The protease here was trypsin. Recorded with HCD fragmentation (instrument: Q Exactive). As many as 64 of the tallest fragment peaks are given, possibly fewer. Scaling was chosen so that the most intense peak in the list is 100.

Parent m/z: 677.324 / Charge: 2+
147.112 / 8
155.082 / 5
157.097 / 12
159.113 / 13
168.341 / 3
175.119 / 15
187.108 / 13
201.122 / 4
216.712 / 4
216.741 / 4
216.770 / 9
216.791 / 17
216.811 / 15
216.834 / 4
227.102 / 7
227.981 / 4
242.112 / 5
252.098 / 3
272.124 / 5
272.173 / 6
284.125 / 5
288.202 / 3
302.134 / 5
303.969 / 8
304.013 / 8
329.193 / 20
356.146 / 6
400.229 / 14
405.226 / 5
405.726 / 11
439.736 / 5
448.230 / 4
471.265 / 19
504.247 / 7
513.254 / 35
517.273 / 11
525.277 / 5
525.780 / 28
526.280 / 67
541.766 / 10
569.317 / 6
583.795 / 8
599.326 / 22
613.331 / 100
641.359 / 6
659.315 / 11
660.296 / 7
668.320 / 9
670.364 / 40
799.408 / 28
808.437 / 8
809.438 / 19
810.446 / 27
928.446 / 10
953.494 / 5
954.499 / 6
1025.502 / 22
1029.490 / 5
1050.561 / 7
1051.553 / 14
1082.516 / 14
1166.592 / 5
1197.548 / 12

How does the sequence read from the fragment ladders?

The precursor, m/z 677.324 with charge state 2+, has neutral mass 1352.633 Da.

y ions in order from the C-terminus, measured from water plus a proton (19.018):
y1 175.119: +156.101 = R
y2 272.173: +97.054 = P
y3 329.193: +57.020 = G
y4 400.229: +71.036 = A
y5 471.265: +71.036 = A
y6 599.326: +128.061 = Q
y7 670.364: +71.038 = A
y8 799.408: +129.044 = E
y9 928.446: +129.038 = E
y10 1025.502: +97.056 = P
y11 1082.516: +57.014 = G
y12 1197.548: +115.032 = D
The last y ion falls 156.09 short of MH+, which corresponds to possibly R, or G + V (order not shown)

b ions: N-terminus first, starting mass one proton (1.007):
b(n) 157.097: +156.090 = possibly R, or G + V (order not shown)
b(n) 272.124: +115.027 = D

Partial sequence: [gap 156.090]DGPEEAQAAGPR.

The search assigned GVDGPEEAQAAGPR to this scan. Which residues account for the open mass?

- GV: calculated 156.090, observed 156.090
Its calculated mass is 1352.632 Da, and the precursor gives 1352.633.

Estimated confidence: 0.99
Peak assignments: 175.119 = y(1)+, 272.173 = y(2)+, 329.193 = y(3)+, 400.229 = y(4)+, 471.265 = y(5)+, 599.326 = y(6)+, 670.364 = y(7)+, 799.408 = y(8)+, 928.446 = y(9)+, 1025.502 = y(10)+, 513.254 = y(10)++, 1082.516 = y(11)+, 541.766 = y(11)++, 1197.548 = y(12)+, 157.097 = b(2)+, 272.124 = b(3)+, 504.247 = y(10)-H2O++, 668.320 = parent-H2O++, 284.125 = internal GPE, 356.146 = internal PEE